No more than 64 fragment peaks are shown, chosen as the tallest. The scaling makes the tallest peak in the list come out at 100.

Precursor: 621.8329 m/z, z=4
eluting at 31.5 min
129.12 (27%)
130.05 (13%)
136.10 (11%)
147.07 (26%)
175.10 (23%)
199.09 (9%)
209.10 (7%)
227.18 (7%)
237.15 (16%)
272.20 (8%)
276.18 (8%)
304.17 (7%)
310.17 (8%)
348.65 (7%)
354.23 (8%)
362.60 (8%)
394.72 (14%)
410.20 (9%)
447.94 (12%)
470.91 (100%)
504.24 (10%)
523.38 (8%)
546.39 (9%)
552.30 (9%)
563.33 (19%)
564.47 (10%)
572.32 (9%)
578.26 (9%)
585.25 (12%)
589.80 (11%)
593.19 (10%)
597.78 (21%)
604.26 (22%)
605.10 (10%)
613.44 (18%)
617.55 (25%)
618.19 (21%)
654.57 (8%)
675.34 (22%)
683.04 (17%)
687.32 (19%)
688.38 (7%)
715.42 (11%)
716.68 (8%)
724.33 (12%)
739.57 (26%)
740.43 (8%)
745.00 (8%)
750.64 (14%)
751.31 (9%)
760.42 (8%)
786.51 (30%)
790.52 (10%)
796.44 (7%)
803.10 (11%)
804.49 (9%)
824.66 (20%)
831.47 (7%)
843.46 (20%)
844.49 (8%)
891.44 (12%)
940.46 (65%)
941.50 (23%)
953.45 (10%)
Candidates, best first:
  KAEEEHLGILGPQ[Deamidated]LHADVGDKVK: probable, 90%
PTMs: deamidation on Q13
Chemical formula: C109H178N30O36
Calculated mass: 2483.3020 Da
Mass error: +0.2 ppm
Intensity explained: 30%
Protein: Ceruloplasmin (CP, P00450)
Location: 799-821
Organism: Homo sapiens
Measured neutral mass: 2483.302 Da
Order not shown by the fragments: K1-H6, P12-H15, D17-V18, G19-V22
Explained peaks: y1-H2O at 129.12, y1 at 147.07, b8^2 at 447.94, b9^2 at 504.24, y5 at 546.39, b11^2 at 589.80, prec-H2O^4 at 617.55, y12^2 at 654.57, y13^2 at 683.04, b6 at 724.33, y14^2 at 739.57, y7 at 760.42, y15^2 at 796.44, y16^2 at 824.66, y8 at 831.47, y18-H2O^2 at 940.46

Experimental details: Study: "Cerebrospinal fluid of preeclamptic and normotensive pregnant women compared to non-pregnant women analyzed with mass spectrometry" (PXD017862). The sample was prepared from Homo sapiens. CSF (1 mL) taken before anesthetic administration, centrifuged within one hour, stored at -80 °C; label-free LC-MS/MS on an Orbitrap Fusion Lumos. The digesting enzyme was trypsin. The instrument in this experiment was Orbitrap Fusion Lumos; ions were fragmented by HCD. Expect fragment mass errors of up to 0.5 m/z.